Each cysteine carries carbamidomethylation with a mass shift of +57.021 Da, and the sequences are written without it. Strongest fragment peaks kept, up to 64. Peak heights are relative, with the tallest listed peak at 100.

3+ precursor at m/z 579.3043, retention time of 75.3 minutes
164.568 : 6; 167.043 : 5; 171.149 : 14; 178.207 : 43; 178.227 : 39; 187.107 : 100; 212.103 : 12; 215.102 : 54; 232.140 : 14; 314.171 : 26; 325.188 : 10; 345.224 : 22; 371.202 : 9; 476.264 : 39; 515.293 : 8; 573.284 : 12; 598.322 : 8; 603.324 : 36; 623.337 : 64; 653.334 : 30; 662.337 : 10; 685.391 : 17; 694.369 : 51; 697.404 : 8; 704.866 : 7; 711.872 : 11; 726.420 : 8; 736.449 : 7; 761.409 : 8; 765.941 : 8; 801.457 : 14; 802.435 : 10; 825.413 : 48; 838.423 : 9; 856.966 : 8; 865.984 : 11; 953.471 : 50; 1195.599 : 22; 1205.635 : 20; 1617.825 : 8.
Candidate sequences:
- DVVVQK(+114.04)QMAFMLGR | high
Mods: a diglycine remnant of ubiquitin on K6 | Molecular formula: C75H126N22O21S2 | Share of listed intensity explained: 62% | From protein: 26S proteasome non-ATPase regulatory subunit 2 (PSMD2, Q13200) | Organism: Homo sapiens | Order not fixed by the main ion series: D1-V2, G13-R14
Marked peaks:
mz,ion
232.140,y2
345.224,y3
476.264,y4
623.337,y5
694.369,y6
825.413,y7
953.471,y8
1195.599,y9
662.337,y10++
711.872,y11++
761.409,y12++
215.102,b2
314.171,b3
802.435,y13-NH3++
187.107,a2
371.202,int. QK(+114.04)
573.284,int. K(+114.04)QMA

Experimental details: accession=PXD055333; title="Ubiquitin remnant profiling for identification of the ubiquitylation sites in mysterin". The sample was taken from Homo sapiens. Sample details: strain: HEK293T; material: cells; genotype: mysterin RZ finger mutant (H4509A) overexpression; extract: K-ε-GG ubiquitin remnant peptide enrichment. The protease used was trypsin. Instrument: Orbitrap Fusion Lumos; fragmentation: HCD.